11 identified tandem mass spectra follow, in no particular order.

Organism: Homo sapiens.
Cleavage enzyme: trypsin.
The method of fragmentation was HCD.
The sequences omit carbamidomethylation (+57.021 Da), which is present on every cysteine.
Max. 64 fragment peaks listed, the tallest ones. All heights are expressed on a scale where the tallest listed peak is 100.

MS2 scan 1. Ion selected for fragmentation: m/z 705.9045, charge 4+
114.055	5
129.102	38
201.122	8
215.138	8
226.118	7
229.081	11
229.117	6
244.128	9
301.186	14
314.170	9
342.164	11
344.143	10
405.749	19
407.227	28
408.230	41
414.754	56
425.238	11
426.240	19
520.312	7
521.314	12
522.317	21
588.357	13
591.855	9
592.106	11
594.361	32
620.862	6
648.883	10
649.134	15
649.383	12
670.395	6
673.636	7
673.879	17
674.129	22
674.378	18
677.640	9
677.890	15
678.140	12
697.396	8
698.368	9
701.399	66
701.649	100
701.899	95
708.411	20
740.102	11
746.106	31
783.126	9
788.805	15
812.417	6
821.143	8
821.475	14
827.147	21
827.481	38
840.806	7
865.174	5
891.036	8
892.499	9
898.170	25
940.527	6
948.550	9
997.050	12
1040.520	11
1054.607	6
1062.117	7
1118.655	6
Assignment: (ac)-ADLDKLNIDSIIQRLLEVRGSKPGK - 0.90
Fragment ions:
114.055	5	b1
129.102	38	y1-H2O
201.122	8	SI internal
215.138	8	?
226.118	7	?
229.081	11	b2
229.117	6	DL internal
244.128	9	DK internal
301.186	14	y3
314.170	9	a3
342.164	11	b3
344.143	10	DLD internal
405.749	19	y8-H2O^2
407.227	28	?
408.230	41	?
414.754	56	y8^2
425.238	11	?
426.240	19	?
520.312	7	?
521.314	12	?
522.317	21	?
588.357	13	?
591.855	9	?
592.106	11	?
594.361	32	y16^3
620.862	6	?
648.883	10	y23^4
649.134	15	y23^4 isotope
649.383	12	y23^4 2nd isotope
670.395	6	y18^3
673.636	7	?
673.879	17	?
674.129	22	?
674.378	18	?
677.640	9	y24^4
677.890	15	y24^4 isotope
678.140	12	y24^4 2nd isotope
697.396	8	?
698.368	9	b6
701.399	66	p-H2O^4
701.649	100	p-NH3^4
701.899	95	p-NH3^4 isotope
708.411	20	y19^3
740.102	11	?
746.106	31	y20^3
783.126	9	?
788.805	15	y21^3
812.417	6	b7
821.143	8	?
821.475	14	?
827.147	21	y22^3
827.481	38	y22^3 isotope
840.806	7	b22^3
865.174	5	?
891.036	8	y16^2
892.499	9	?
898.170	25	?
940.527	6	?
948.550	9	y17^2
997.050	12	b17^2
1040.520	11	b9
1054.607	6	?
1062.117	7	y19^2
1118.655	6	y20^2

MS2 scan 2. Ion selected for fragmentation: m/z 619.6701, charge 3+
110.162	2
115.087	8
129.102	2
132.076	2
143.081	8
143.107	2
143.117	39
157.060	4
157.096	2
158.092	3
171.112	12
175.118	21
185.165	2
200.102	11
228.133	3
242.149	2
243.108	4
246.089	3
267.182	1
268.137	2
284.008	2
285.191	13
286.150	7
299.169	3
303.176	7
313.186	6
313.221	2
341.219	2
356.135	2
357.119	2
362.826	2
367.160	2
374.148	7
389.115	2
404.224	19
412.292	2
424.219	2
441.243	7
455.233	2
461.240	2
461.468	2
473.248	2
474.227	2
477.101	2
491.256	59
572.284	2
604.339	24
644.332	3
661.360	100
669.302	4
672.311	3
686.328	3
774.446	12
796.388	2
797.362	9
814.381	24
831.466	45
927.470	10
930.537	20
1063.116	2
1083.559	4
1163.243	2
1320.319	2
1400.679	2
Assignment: AAGIQMNQIVGLGISTQR - 0.99
Fragment ions:
110.162	2	?
115.087	8	a2
129.102	2	VG-CO internal
132.076	2	?
143.081	8	b2
143.107	2	?
143.117	39	GI-CO internal
157.060	4	?
157.096	2	VG internal
158.092	3	y1-NH3
171.112	12	GI internal
175.118	21	y1
185.165	2	?
200.102	11	b3
228.133	3	GLG internal
242.149	2	IQ internal
243.108	4	NQ internal
246.089	3	MN internal
267.182	1	?
268.137	2	?
284.008	2	?
285.191	13	a4
286.150	7	y2-NH3
299.169	3	GIQ internal
303.176	7	y2
313.186	6	b4
313.221	2	?
341.219	2	QIV internal
356.135	2	?
357.119	2	?
362.826	2	?
367.160	2	?
374.148	7	QMN internal
389.115	2	?
404.224	19	y3
412.292	2	?
424.219	2	b5-NH3
441.243	7	b5
455.233	2	?
461.240	2	?
461.468	2	?
473.248	2	y4-H2O
474.227	2	y4-NH3
477.101	2	?
491.256	59	y4
572.284	2	b6
604.339	24	y5
644.332	3	y6-NH3
661.360	100	y6
669.302	4	b7-NH3
672.311	3	?
686.328	3	b7
774.446	12	y7
796.388	2	?
797.362	9	b8-NH3
814.381	24	b8
831.466	45	y8
927.470	10	b9
930.537	20	y9
1063.116	2	?
1083.559	4	b11
1163.243	2	?
1320.319	2	?
1400.679	2	?

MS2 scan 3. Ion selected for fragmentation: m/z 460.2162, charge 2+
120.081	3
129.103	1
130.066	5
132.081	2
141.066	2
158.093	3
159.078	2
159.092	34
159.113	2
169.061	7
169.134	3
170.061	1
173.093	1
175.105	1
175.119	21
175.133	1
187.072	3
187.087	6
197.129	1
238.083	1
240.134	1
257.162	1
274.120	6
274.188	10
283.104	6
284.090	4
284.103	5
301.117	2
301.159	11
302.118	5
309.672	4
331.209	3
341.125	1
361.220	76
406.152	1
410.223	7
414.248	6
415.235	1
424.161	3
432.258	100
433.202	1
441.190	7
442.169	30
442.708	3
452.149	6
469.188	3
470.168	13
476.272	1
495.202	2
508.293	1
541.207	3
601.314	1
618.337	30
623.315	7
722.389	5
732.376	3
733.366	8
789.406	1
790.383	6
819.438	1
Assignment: EGN(deam)WASVR - 0.99
Fragment ions:
120.081	3	?
129.103	1	?
130.066	5	?
132.081	2	?
141.066	2	?
158.093	3	y1-NH3
159.078	2	a2
159.092	34	immonium W
159.113	2	?
169.061	7	b2-H2O
169.134	3	?
170.061	1	?
173.093	1	?
175.105	1	?
175.119	21	y1
175.133	1	?
187.072	3	b2
187.087	6	?
197.129	1	?
238.083	1	?
240.134	1	?
257.162	1	y2-NH3
274.120	6	?
274.188	10	y2
283.104	6	?
284.090	4	b3-H2O
284.103	5	?
301.117	2	?
301.159	11	y5-NH3^2
302.118	5	?
309.672	4	y5^2
331.209	3	?
341.125	1	?
361.220	76	y3
406.152	1	?
410.223	7	?
414.248	6	y4-H2O
415.235	1	y4-NH3
424.161	3	?
432.258	100	y4
433.202	1	?
441.190	7	?
442.169	30	?
442.708	3	?
452.149	6	?
469.188	3	?
470.168	13	b4-H2O
476.272	1	?
495.202	2	?
508.293	1	?
541.207	3	b5-H2O
601.314	1	y5-NH3
618.337	30	y5
623.315	7	?
722.389	5	?
732.376	3	?
733.366	8	y6
789.406	1	?
790.383	6	y7
819.438	1	?

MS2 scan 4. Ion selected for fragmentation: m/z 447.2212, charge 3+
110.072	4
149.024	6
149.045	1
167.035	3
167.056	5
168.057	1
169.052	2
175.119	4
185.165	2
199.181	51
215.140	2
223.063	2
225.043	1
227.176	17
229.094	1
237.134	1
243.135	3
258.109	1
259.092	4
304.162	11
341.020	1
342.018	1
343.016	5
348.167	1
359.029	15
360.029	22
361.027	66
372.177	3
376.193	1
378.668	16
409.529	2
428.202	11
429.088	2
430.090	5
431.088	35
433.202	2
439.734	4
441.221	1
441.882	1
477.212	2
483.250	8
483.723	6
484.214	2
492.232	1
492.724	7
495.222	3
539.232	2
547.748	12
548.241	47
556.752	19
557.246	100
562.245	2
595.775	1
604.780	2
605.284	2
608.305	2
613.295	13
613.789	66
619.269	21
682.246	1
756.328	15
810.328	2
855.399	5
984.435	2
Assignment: LLEQ(deam)VHGEEER - 0.99
Fragment ions:
110.072	4	immonium H
149.024	6	?
149.045	1	?
167.035	3	?
167.056	5	?
168.057	1	?
169.052	2	?
175.119	4	y1
185.165	2	?
199.181	51	a2
215.140	2	LE-CO internal
223.063	2	?
225.043	1	?
227.176	17	b2
229.094	1	?
237.134	1	VH internal
243.135	3	LE internal
258.109	1	?
259.092	4	EQ(deam) internal
304.162	11	y2
341.020	1	?
342.018	1	?
343.016	5	?
348.167	1	?
359.029	15	?
360.029	22	?
361.027	66	?
372.177	3	LEQ(deam) internal
376.193	1	?
378.668	16	y6^2
409.529	2	y10^3
428.202	11	y7^2
429.088	2	?
430.090	5	?
431.088	35	?
433.202	2	y3
439.734	4	?
441.221	1	p-H2O^3
441.882	1	?
477.212	2	?
483.250	8	?
483.723	6	y8-H2O^2
484.214	2	y8-NH3^2
492.232	1	?
492.724	7	y8^2
495.222	3	EQ(deam)VH internal
539.232	2	?
547.748	12	?
548.241	47	y9-H2O^2
556.752	19	?
557.246	100	y9^2
562.245	2	y4
595.775	1	?
604.780	2	y10-H2O^2
605.284	2	y10-H2O^2 isotope
608.305	2	?
613.295	13	?
613.789	66	y10^2
619.269	21	y5
682.246	1	?
756.328	15	y6
810.328	2	?
855.399	5	y7
984.435	2	y8

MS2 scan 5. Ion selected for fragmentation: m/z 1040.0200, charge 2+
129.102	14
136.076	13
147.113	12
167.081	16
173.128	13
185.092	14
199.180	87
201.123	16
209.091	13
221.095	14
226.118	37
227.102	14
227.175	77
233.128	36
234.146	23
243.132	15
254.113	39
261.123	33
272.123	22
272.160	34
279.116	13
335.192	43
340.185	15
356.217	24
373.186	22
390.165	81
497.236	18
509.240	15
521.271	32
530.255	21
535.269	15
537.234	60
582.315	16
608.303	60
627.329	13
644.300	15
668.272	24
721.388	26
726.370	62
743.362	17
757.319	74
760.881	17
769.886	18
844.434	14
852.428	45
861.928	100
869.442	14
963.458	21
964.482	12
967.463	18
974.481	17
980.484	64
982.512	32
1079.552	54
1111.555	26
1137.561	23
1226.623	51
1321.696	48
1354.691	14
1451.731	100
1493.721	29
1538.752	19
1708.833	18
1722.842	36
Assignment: LLEPSSPQFVQMLSWTSK as its M+1 isotope - 0.90
Fragment ions:
129.102	14	y1-H2O
136.076	13	?
147.113	12	y1
167.081	16	PS-H2O internal
173.128	13	LS-CO internal
185.092	14	PS internal
199.180	87	a2
201.123	16	LS internal
209.091	13	EP-H2O internal
221.095	14	?
226.118	37	PQ internal
227.102	14	EP internal
227.175	77	b2
233.128	36	?
234.146	23	y2
243.132	15	LE internal
254.113	39	PSS-H2O internal
261.123	33	?
272.123	22	PSS internal
272.160	34	?
279.116	13	?
335.192	43	y3
340.185	15	LEP internal
356.217	24	b3
373.186	22	PQF internal
390.165	81	?
497.236	18	PSSPQ internal
509.240	15	?
521.271	32	y4
530.255	21	?
535.269	15	?
537.234	60	?
582.315	16	?
608.303	60	y5
627.329	13	b6
644.300	15	PSSPQF internal
668.272	24	?
721.388	26	y6
726.370	62	y12^2
743.362	17	?
757.319	74	?
760.881	17	y13-H2O^2
769.886	18	y13^2
844.434	14	?
852.428	45	y7
861.928	100	y15^2
869.442	14	?
963.458	21	y8-NH3
964.482	12	?
967.463	18	?
974.481	17	y17-NH3^2
980.484	64	y8
982.512	32	?
1079.552	54	y9
1111.555	26	?
1137.561	23	?
1226.623	51	?
1321.696	48	?
1354.691	14	y11
1451.731	100	y12
1493.721	29	?
1538.752	19	y13
1708.833	18	?
1722.842	36	y15

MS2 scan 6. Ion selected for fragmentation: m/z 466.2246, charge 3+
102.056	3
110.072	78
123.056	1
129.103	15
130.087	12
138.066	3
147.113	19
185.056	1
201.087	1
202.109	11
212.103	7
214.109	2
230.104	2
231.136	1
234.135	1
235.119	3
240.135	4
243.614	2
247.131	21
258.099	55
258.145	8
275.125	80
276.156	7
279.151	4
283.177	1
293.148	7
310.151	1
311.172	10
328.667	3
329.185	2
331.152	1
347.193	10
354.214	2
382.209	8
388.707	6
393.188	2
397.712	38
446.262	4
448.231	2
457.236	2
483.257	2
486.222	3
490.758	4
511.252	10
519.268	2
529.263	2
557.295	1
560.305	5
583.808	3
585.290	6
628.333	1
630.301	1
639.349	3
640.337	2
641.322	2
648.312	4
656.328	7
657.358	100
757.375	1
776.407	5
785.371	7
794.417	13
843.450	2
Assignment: DN(deam)SVHWERPQK - 0.99
Fragment ions:
102.056	3	immonium E
110.072	78	immonium H
123.056	1	?
129.103	15	y1-H2O
130.087	12	y1-NH3
138.066	3	?
147.113	19	y1
185.056	1	?
201.087	1	?
202.109	11	?
212.103	7	?
214.109	2	?
230.104	2	?
231.136	1	?
234.135	1	?
235.119	3	?
240.135	4	?
243.614	2	?
247.131	21	?
258.099	55	?
258.145	8	y2-NH3
275.125	80	?
276.156	7	?
279.151	4	?
283.177	1	?
293.148	7	?
310.151	1	?
311.172	10	?
328.667	3	?
329.185	2	y5^2
331.152	1	?
347.193	10	?
354.214	2	y3-H2O
382.209	8	?
388.707	6	?
393.188	2	?
397.712	38	?
446.262	4	?
448.231	2	?
457.236	2	?
483.257	2	?
486.222	3	?
490.758	4	y7^2
511.252	10	?
519.268	2	?
529.263	2	?
557.295	1	?
560.305	5	?
583.808	3	y9^2
585.290	6	?
628.333	1	?
630.301	1	?
639.349	3	?
640.337	2	y5-NH3
641.322	2	y10^2
648.312	4	?
656.328	7	?
657.358	100	?
757.375	1	?
776.407	5	?
785.371	7	?
794.417	13	?
843.450	2	y6

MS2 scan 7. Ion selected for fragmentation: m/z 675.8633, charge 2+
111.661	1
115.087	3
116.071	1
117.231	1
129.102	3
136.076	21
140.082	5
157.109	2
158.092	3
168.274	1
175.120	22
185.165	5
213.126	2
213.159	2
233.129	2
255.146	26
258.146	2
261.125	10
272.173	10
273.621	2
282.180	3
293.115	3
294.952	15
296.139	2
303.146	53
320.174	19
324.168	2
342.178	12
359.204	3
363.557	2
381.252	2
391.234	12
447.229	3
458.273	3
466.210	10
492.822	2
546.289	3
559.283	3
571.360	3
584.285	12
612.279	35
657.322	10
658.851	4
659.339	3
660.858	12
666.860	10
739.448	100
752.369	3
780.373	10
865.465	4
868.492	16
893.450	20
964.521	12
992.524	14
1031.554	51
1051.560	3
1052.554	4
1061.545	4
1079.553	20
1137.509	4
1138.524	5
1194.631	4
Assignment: YRYEPALVSPR - 0.99
Fragment ions:
111.661	1	?
115.087	3	?
116.071	1	?
117.231	1	?
129.102	3	?
136.076	21	immonium Y
140.082	5	?
157.109	2	y1-H2O
158.092	3	y1-NH3
168.274	1	?
175.120	22	y1
185.165	5	LV-CO internal
213.126	2	?
213.159	2	LV internal
233.129	2	?
255.146	26	y2-NH3
258.146	2	?
261.125	10	?
272.173	10	y2
273.621	2	?
282.180	3	PAL internal
293.115	3	YE internal
294.952	15	?
296.139	2	?
303.146	53	b2-NH3
320.174	19	b2
324.168	2	?
342.178	12	y3-NH3
359.204	3	y3
363.557	2	?
381.252	2	PALV internal
391.234	12	?
447.229	3	b7^2
458.273	3	y4
466.210	10	b3-NH3
492.822	2	?
546.289	3	?
559.283	3	?
571.360	3	y5
584.285	12	a4
612.279	35	b4
657.322	10	?
658.851	4	?
659.339	3	?
660.858	12	?
666.860	10	p-H2O^2
739.448	100	y7
752.369	3	?
780.373	10	b6
865.465	4	a7
868.492	16	y8
893.450	20	b7
964.521	12	?
992.524	14	b8
1031.554	51	y9
1051.560	3	a9
1052.554	4	a9 isotope
1061.545	4	b9-H2O
1079.553	20	b9
1137.509	4	?
1138.524	5	?
1194.631	4	?

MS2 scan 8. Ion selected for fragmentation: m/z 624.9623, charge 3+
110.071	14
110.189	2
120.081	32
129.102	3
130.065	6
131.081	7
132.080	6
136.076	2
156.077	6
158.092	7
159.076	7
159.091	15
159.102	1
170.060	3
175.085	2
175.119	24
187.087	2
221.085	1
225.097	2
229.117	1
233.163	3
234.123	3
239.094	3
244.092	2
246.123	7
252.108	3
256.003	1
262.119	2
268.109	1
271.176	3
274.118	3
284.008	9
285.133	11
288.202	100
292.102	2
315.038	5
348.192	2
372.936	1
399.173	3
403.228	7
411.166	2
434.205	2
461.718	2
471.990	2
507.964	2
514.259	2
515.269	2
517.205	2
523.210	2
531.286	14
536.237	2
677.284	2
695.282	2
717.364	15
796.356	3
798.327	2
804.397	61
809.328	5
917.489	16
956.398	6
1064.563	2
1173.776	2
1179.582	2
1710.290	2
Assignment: TGN(deam)HFHNFISWQDLR - 0.85; else TGNHFHN(deam)FISWQDLR - 0.10
Fragment ions under the best match:
110.071	14	immonium H
110.189	2	?
120.081	32	immonium F
129.102	3	?
130.065	6	?
131.081	7	a2
132.080	6	?
136.076	2	?
156.077	6	?
158.092	7	y1-NH3
159.076	7	b2
159.091	15	immonium W
159.102	1	?
170.060	3	?
175.085	2	?
175.119	24	y1
187.087	2	?
221.085	1	?
225.097	2	?
229.117	1	DL internal
233.163	3	?
234.123	3	NF-CO internal
239.094	3	?
244.092	2	QD internal
246.123	7	SW-CO internal
252.108	3	HN internal
256.003	1	?
262.119	2	NF internal
268.109	1	?
271.176	3	y2-NH3
274.118	3	SW internal
284.008	9	?
285.133	11	HF internal
288.202	100	y2
292.102	2	?
315.038	5	?
348.192	2	FIS internal
372.936	1	?
399.173	3	FHN internal
403.228	7	y3
411.166	2	?
434.205	2	?
461.718	2	?
471.990	2	?
507.964	2	?
514.259	2	y4-NH3
515.269	2	?
517.205	2	SWQD internal
523.210	2	?
531.286	14	y4
536.237	2	HFHN internal
677.284	2	b6-H2O
695.282	2	b6
717.364	15	y5
796.356	3	?
798.327	2	?
804.397	61	y6
809.328	5	b7
917.489	16	y7
956.398	6	b8
1064.563	2	?
1173.776	2	?
1179.582	2	?
1710.290	2	?

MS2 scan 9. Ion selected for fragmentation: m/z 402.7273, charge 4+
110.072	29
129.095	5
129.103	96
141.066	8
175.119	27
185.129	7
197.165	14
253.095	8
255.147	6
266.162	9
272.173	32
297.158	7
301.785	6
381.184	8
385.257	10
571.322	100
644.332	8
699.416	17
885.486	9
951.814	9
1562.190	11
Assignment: KLADKTDHKGELPR - 0.90
Fragment ions:
110.072	29	immonium H
129.095	5	?
129.103	96	?
141.066	8	?
175.119	27	y1
185.129	7	LA internal
197.165	14	?
253.095	8	DH internal
255.147	6	y2-NH3
266.162	9	HK internal
272.173	32	y2
297.158	7	?
301.785	6	?
381.184	8	?
385.257	10	y3
571.322	100	y5
644.332	8	?
699.416	17	y6
885.486	9	?
951.814	9	?
1562.190	11	?

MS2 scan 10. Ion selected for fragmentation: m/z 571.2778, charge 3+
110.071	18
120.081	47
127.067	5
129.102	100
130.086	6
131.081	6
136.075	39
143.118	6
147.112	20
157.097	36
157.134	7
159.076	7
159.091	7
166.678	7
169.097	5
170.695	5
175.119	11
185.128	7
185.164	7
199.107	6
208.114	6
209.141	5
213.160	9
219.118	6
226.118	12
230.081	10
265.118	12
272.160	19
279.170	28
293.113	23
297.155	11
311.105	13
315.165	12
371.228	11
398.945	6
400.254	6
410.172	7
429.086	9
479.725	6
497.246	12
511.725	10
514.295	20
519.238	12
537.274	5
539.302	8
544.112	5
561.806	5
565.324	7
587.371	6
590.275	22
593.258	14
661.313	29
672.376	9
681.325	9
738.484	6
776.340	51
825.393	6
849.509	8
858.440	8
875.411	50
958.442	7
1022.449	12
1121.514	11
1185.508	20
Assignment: GVSAIVYM(ox)VDAADQEK - 0.99
Fragment ions:
110.071	18	?
120.081	47	?
127.067	5	?
129.102	100	a2
130.086	6	y1-NH3
131.081	6	SA-CO internal
136.075	39	immonium Y
143.118	6	?
147.112	20	y1
157.097	36	b2
157.134	7	AI-CO internal
159.076	7	SA internal
159.091	7	?
166.678	7	?
169.097	5	?
170.695	5	?
175.119	11	?
185.128	7	AI internal
185.164	7	IV-CO internal
199.107	6	?
208.114	6	?
209.141	5	?
213.160	9	IV internal
219.118	6	?
226.118	12	b3-H2O
230.081	10	?
265.118	12	?
272.160	19	SAI internal
279.170	28	?
293.113	23	?
297.155	11	b4-H2O
311.105	13	YM(ox) internal
315.165	12	b4
371.228	11	VSAI internal
398.945	6	?
400.254	6	?
410.172	7	VYM(ox) internal
429.086	9	?
479.725	6	y9-CH4SO^2
497.246	12	?
511.725	10	y9^2
514.295	20	?
519.238	12	y4
537.274	5	?
539.302	8	?
544.112	5	?
561.806	5	?
565.324	7	?
587.371	6	?
590.275	22	y5
593.258	14	y10^2
661.313	29	y6
672.376	9	b7-H2O
681.325	9	?
738.484	6	?
776.340	51	y7
825.393	6	?
849.509	8	?
858.440	8	?
875.411	50	y8
958.442	7	y9-CH4SO
1022.449	12	y9
1121.514	11	y10-CH4SO
1185.508	20	y10

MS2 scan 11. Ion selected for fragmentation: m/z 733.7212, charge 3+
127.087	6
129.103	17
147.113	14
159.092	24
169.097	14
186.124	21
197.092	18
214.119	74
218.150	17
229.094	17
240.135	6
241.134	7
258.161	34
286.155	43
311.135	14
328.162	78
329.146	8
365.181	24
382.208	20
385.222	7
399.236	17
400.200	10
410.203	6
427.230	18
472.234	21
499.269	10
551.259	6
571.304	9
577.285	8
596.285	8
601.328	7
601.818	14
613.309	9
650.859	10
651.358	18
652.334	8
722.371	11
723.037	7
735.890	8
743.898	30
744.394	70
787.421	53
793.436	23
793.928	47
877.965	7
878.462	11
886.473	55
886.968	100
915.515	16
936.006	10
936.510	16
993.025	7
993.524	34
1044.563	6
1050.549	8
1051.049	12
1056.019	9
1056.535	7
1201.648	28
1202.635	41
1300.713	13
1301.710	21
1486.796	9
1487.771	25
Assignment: VNNVWVWVGTQ(deam)KPLTEEAK - 0.99
Fragment ions:
127.087	6	?
129.103	17	y1-H2O
147.113	14	y1
159.092	24	immonium W
169.097	14	?
186.124	21	a2
197.092	18	b2-NH3
214.119	74	b2
218.150	17	y2
229.094	17	NN internal
240.135	6	?
241.134	7	?
258.161	34	VW-CO internal
286.155	43	VW internal
311.135	14	b3-NH3
328.162	78	b3
329.146	8	?
365.181	24	?
382.208	20	?
385.222	7	VWV internal
399.236	17	a4
400.200	10	NVW internal
410.203	6	b4-NH3
427.230	18	b4
472.234	21	WVW internal
499.269	10	NVWV internal
551.259	6	?
571.304	9	VWVW internal
577.285	8	y5
596.285	8	b5-NH3
601.328	7	?
601.818	14	y11^2
613.309	9	b5
650.859	10	?
651.358	18	y12^2
652.334	8	?
722.371	11	?
723.037	7	?
735.890	8	y13-NH3^2
743.898	30	?
744.394	70	y13^2
787.421	53	y7
793.436	23	?
793.928	47	y14^2
877.965	7	y15-H2O^2
878.462	11	y15-NH3^2
886.473	55	?
886.968	100	y15^2
915.515	16	y8
936.006	10	?
936.510	16	y16^2
993.025	7	?
993.524	34	y17^2
1044.563	6	y9
1050.549	8	y18^2
1051.049	12	y18^2 isotope
1056.019	9	?
1056.535	7	?
1201.648	28	?
1202.635	41	y11
1300.713	13	?
1301.710	21	y12
1486.796	9	?
1487.771	25	y13